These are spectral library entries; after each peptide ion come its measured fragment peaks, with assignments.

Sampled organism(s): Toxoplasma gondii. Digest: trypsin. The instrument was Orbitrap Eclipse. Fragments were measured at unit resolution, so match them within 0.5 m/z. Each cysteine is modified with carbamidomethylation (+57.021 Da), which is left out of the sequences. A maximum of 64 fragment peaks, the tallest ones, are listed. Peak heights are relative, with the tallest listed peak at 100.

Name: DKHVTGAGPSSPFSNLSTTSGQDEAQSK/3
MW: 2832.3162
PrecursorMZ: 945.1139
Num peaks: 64
234.16 21 y2
362.28 13 y3
433.27 23 y4
480.36 17 b4
501.41 12
510.51 13
558.67 12
559.39 13
562.36 20 y5
567.93 12 b12++
581.39 12 b5
641.50 22 b13++
675.76 13
676.55 15
677.47 24 y6
684.79 18
709.52 31 b7
724.57 13 y14-H2O++
732.82 17
733.56 25
741.94 35 b15++
742.56 32
766.51 19 b8
767.59 15
775.82 13
780.67 14
784.69 21
789.72 23 b16-H2O++
798.70 71 b16++
799.55 20
805.53 13 y7
833.63 20
841.87 19
842.63 19
862.52 55 y8
863.58 27
875.19 13
883.70 13 b18-H2O++
891.79 15
892.64 18 b18++
899.21 22 y17++
900.32 16
927.69 18
932.73 14
933.80 17
936.78 16
939.81 15
949.54 59 y9
950.58 39
951.56 12
1019.64 18 b11-H2O
1037.62 37 b11
1038.59 21 b11 isotope
1050.64 53 y10
1051.59 24 y10 isotope
1151.65 59 y11
1152.66 32 y11 isotope
1153.65 12
1238.69 100 y12
1239.70 62 y12 isotope
1240.64 26
1281.84 13 b13
1282.84 12 b13 isotope
1351.82 19 y13
Estimated probability: 99%